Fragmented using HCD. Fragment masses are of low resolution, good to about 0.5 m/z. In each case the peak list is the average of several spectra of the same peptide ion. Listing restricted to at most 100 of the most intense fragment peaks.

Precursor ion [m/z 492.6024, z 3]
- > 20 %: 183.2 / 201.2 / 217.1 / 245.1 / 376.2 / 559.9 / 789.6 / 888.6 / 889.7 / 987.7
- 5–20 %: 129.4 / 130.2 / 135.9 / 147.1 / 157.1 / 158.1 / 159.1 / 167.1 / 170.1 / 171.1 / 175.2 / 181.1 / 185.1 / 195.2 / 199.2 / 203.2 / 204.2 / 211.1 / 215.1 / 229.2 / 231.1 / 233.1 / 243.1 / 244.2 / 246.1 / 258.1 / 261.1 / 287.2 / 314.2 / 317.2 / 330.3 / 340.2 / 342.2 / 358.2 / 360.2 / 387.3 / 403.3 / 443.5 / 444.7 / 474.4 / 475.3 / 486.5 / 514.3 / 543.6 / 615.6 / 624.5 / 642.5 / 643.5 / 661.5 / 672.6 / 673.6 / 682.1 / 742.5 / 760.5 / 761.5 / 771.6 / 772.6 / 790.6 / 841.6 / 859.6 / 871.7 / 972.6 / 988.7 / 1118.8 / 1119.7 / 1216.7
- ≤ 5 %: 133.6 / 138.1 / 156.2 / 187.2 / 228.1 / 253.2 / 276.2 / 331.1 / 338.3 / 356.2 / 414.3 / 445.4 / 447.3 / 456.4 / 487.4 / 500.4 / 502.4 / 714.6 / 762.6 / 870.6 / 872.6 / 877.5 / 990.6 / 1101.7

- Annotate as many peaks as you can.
  147.1	y1+
276.2	y2+
195.2	y3++
486.5	y4+
642.5	y5+
789.6	y6+
888.6	y7+
444.7	y7++
987.7	y8+
1118.8	y9+
559.9	y9++
682.1	y11++
229.2	b2+
358.2	b3+
245.1	b4++
990.6	b8+
130.2	y1-NH3+
771.6	y6-H2O+
870.6	y7-H2O+
1101.7	y9-NH3+
615.6	y10-H2O++
340.2	b3-H2O+
972.6	b8-H2O+
201.2	a2+
624.5	y10++ or y5-H2O+
487.4	y4+ iso1
643.5	y5+ iso1
790.6	y6+ iso1
889.7	y7+ iso1
988.7	y8+ iso1
1119.7	y9+ iso1

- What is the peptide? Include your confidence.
  IDEMVVFRPLEK (prob. 0.99)

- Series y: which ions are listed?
  y1, y2, y3, y4, y5, y6, y7, y8, y9 and y11.

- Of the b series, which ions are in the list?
  b2, b3, b4 and b8.

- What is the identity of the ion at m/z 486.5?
  The m/z 486.5 peak is y4+, meaning the last 4 residues (PLEK), charge 1+.